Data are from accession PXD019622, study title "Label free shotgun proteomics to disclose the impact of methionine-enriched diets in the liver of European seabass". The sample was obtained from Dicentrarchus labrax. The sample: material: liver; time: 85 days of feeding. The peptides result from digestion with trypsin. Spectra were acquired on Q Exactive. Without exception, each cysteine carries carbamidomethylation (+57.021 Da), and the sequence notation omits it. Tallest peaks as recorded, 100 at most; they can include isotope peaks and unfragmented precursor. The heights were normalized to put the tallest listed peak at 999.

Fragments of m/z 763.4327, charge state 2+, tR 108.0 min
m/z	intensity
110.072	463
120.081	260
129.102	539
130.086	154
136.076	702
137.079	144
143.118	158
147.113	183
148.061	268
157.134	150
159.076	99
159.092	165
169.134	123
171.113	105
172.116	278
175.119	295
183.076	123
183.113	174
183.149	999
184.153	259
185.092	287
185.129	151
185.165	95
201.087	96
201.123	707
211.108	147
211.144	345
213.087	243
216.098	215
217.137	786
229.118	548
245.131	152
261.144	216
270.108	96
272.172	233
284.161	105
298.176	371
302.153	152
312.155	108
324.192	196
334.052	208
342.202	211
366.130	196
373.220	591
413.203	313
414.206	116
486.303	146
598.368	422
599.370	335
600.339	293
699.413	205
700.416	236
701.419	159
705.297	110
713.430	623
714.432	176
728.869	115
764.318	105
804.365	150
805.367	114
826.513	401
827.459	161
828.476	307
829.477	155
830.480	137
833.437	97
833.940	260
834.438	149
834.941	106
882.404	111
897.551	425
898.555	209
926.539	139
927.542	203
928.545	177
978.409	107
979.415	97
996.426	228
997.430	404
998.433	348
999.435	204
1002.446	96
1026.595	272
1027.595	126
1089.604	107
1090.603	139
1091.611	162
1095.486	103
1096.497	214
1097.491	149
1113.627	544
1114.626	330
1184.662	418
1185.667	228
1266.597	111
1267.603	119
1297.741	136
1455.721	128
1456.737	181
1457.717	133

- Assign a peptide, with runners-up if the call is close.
  EVLASEALLNIPTR
Estimated confidence: confident

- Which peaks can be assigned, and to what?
  201.123 a2+ | 713.430 y6+ | 373.220 y3+ | 229.118 b2+ | 1113.627 y10+ | 897.551 y8+ | 1184.662 y11+ | 826.513 y7+ | 1114.626 y10+ 13C | 175.119 y1+ | 1026.595 y9+ | 1185.667 y11+ 13C | 342.202 b3+ | 898.555 y8+ 13C | 324.192 b3-H2O+ | 714.432 y6+ 13C | 211.108 b2-H2O+ | 486.303 y4+ | 1297.741 y12+ | 1027.595 y9+ 13C

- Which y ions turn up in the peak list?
  y1, y3, y4, y6, y7, y8, y9, y10, y11 and y12.